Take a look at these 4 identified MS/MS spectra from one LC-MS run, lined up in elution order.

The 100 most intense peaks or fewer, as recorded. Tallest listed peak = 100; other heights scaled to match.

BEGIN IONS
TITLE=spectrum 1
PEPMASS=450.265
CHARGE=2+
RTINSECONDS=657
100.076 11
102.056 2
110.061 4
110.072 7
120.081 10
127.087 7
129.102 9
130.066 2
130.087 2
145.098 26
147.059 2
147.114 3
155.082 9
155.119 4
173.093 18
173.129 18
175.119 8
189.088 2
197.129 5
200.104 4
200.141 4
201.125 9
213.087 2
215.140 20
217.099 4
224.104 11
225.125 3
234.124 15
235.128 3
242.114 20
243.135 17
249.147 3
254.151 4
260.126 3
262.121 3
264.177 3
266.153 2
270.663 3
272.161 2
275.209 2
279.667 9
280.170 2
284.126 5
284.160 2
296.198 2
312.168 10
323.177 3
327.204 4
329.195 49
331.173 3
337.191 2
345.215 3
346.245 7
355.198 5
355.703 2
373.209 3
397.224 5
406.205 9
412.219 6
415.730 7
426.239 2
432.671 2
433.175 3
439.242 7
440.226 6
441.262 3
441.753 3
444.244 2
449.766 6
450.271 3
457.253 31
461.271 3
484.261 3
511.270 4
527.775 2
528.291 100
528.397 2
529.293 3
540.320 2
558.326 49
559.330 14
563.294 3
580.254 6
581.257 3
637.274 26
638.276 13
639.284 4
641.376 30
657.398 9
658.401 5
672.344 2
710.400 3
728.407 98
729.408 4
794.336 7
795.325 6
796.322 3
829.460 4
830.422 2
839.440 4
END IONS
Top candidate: ELVPDAKK
Certainty: 99%
Mods: none | Molecular formula: C40H70N10O13 | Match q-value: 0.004 | Neutral mass: 898.515 Da
Fragment annotation: 102.056 [a1], 129.102 [y1-H2O], 130.087 [y1-NH3], 147.114 [y1], 215.140 [a2], 225.125 [b2-H2O], 243.135 [b2], 270.663 [y5-H2O 2+], 275.209 [y2], 279.667 [y5 2+], 280.170 [y5 2+ 13C], 284.126 [int. PDA], 346.245 [y3], 412.219 [int. PDAK], 441.262 [prec-H2O 2+], 441.753 [prec-NH3 2+], 444.244 [y4-NH3], 461.271 [y4], 540.320 [y5-H2O], 558.326 [y5], 559.330 [y5 13C], 657.398 [y6], 658.401 [y6 13C]

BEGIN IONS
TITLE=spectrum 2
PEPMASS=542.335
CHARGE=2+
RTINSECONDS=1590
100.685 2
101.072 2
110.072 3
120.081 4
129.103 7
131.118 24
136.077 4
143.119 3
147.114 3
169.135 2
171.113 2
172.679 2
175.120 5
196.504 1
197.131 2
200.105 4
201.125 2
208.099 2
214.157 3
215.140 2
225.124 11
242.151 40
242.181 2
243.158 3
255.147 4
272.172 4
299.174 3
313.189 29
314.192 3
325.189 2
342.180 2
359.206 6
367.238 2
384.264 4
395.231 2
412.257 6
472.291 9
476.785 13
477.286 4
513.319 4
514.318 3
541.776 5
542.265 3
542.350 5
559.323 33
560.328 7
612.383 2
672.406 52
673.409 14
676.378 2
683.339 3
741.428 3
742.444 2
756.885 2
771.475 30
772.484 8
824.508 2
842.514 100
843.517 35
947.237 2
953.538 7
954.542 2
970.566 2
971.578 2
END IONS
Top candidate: LQAVLSISPR
Certainty: 99%
Mods: none | Molecular formula: C48H86N14O14 | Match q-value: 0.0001 | Neutral mass: 1082.655 Da
Fragment annotation: 101.072 [Q immonium], 143.119 [int. AV-CO], 171.113 [int. AV], 175.120 [y1], 200.105 [int. QA], 201.125 [int. LS], 214.157 [a2], 225.124 [b2-NH3], 242.151 [b2], 255.147 [y2-NH3], 272.172 [y2], 299.174 [int. QAV], 313.189 [b3], 314.192 [b3 13C], 342.180 [y3-NH3], 359.206 [y3], 384.264 [a4], 395.231 [b4-NH3], 412.257 [b4], 472.291 [y4], 476.785 [y9-H2O 2+], 477.286 [y9-H2O 2+ 13C], 559.323 [y5], 560.328 [y5 13C], 672.406 [y6], 673.409 [y6 13C], 771.475 [y7], 772.484 [y7 13C], 824.508 [y8-H2O], 842.514 [y8], 843.517 [y8 13C], 953.538 [y9-NH3], 954.542 [y9-NH3 13C], 970.566 [y9], 971.578 [y9 13C]

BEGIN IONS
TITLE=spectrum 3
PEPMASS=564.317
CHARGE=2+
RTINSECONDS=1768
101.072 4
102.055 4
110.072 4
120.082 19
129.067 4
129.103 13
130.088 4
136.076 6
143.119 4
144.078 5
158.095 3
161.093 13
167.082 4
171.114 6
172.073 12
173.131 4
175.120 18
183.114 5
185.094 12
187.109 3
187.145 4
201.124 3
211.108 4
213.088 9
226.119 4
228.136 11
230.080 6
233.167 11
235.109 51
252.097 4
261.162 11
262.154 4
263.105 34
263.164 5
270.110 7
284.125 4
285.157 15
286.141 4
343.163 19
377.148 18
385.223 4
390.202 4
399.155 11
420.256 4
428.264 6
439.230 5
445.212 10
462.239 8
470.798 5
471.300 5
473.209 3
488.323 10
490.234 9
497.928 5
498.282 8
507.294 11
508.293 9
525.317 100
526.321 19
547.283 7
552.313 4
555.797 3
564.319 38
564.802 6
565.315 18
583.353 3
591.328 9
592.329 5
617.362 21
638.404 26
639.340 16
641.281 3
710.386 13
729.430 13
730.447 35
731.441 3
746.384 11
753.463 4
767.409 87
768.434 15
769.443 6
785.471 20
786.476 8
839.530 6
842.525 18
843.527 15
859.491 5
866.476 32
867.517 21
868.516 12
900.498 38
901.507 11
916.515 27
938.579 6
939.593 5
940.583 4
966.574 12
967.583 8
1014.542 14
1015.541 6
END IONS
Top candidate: INDFLPPGVR
Certainty: 99%
Mods: none | Molecular formula: C52H82N14O14 | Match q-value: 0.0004 | Neutral mass: 1126.619 Da
Fragment annotation: 120.082 [F immonium], 158.095 [y1-NH3], 175.120 [y1], 211.108 [b2-NH3], 228.136 [b2], 263.164 [y5 2+], 343.163 [b3], 377.148 [int. NDF], 428.264 [y4], 462.239 [a4], 473.209 [b4-NH3], 490.234 [b4], 525.317 [y5], 526.321 [y5 13C], 564.319 [prec 2+], 638.404 [y6], 785.471 [y7], 786.476 [y7 13C], 900.498 [y8], 901.507 [y8 13C], 1014.542 [y9], 1015.541 [y9 13C]

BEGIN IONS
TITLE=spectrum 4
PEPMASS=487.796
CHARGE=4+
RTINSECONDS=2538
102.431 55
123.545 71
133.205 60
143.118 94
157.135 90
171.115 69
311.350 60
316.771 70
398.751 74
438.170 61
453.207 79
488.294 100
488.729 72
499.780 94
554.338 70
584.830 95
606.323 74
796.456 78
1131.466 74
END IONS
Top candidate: AVVLGGGIIGLMAAEALHKK
Certainty: 90%
Mods: none | Molecular formula: C88H154N24O23S | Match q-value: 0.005 | Neutral mass: 1947.155 Da
Fragment annotation: 143.118 [a2], 171.115 [b2], 499.780 [y9 2+], 554.338 [b7], 584.830 [y11 2+], 796.456 [y7]

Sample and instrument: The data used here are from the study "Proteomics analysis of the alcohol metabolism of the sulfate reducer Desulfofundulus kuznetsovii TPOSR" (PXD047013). The sample was taken from Desulfofundulus sp. TPOSR. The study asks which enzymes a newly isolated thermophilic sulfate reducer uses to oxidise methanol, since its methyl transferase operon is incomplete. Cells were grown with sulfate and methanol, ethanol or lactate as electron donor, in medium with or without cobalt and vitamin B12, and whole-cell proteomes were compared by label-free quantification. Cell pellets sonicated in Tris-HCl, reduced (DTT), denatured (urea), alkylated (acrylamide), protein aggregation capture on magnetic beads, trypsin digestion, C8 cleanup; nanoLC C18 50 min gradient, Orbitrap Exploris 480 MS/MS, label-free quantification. The sample: strain: TPOSR (DSM 110707); genome: GCF_011393055.1; material: cells; treatment: lactate (20 mM) as electron donor; time: mid-exponential phase. Cleavage enzyme: trypsin. Acquisition details: instrument Orbitrap Exploris 480, fragmentation HCD.